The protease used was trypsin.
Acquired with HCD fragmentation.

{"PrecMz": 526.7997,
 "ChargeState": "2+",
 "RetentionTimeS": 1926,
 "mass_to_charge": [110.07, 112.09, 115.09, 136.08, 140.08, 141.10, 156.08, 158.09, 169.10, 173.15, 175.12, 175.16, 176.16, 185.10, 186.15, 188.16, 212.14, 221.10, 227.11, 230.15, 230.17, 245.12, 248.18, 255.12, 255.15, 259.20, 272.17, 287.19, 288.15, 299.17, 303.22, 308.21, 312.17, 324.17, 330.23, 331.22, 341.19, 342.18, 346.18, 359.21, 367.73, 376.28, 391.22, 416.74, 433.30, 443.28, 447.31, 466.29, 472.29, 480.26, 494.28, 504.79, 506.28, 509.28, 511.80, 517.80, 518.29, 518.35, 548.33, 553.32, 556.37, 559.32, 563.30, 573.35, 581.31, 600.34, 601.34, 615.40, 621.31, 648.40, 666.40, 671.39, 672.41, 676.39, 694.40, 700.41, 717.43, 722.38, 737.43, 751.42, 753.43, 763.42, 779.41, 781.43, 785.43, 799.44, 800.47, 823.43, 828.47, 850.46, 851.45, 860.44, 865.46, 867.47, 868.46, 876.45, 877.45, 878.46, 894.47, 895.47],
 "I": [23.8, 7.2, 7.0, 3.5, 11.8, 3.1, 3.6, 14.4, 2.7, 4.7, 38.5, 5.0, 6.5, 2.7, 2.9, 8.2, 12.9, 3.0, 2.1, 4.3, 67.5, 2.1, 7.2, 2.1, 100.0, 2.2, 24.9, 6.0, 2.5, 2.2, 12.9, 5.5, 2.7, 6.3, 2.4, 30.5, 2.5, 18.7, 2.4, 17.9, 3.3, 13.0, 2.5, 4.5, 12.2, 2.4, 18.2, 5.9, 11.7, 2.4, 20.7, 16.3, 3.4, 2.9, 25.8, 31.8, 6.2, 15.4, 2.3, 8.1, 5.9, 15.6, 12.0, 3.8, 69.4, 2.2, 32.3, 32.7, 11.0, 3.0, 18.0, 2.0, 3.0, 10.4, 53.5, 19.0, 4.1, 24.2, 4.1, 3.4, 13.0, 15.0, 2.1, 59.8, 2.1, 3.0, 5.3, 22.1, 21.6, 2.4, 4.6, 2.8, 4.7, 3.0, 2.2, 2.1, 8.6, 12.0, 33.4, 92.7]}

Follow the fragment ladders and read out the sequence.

The neutral mass of the precursor (m/z 526.7997, 2+) is 1051.585 Da.

The y ladder begins at 19.018 (water plus a proton) and is read from the C-terminus:
y1 175.12: +156.10 = R
y2 272.17: +97.05 = P
y4 472.29: +200.12 = possibly L/I + S, or T + V
y5 559.32: +87.03 = S
y6 722.38: +163.06 = Y
Gap between the last y ion and the whole peptide (MH+): 330.21 = T with the terminal +229.16

b series, N-terminal residue first, counted from a proton (1.007):
b1 331.22: +330.21 = T with the terminal +229.16
b2 494.28: +163.06 = Y
b3 581.31: +87.03 = S
b4 694.40: +113.09 = L/I
b5 781.43: +87.03 = S
Step from the final b ion to the whole peptide (MH+ - H2O): 253.15 = possibly P + R

Matched to [TMT6plex]-TYSLSPR, 1051.586 Da calc. Caveat: nothing in these steps tells L from I.

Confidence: 95%
Assignments: [(112.09, "imm(R-NH3)"), (136.08, "imm(Y)"), (158.09, "y1-NH3"), (175.12, "y1"), (230.17, "cleaved tag"), (255.15, "y2-NH3"), (272.17, "y2"), (303.22, "a1"), (331.22, "b1"), (341.19, "y3-H2O"), (342.18, "y3-NH3"), (466.29, "a2"), (472.29, "y4"), (494.28, "b2"), (517.80, "precursor-H2O++"), (518.29, "precursor-NH3++"), (553.32, "a3"), (559.32, "y5"), (563.30, "b3-H2O"), (581.31, "b3"), (666.40, "a4"), (676.39, "b4-H2O"), (694.40, "b4"), (722.38, "y6"), (753.43, "a5"), (763.42, "b5-H2O"), (781.43, "b5")]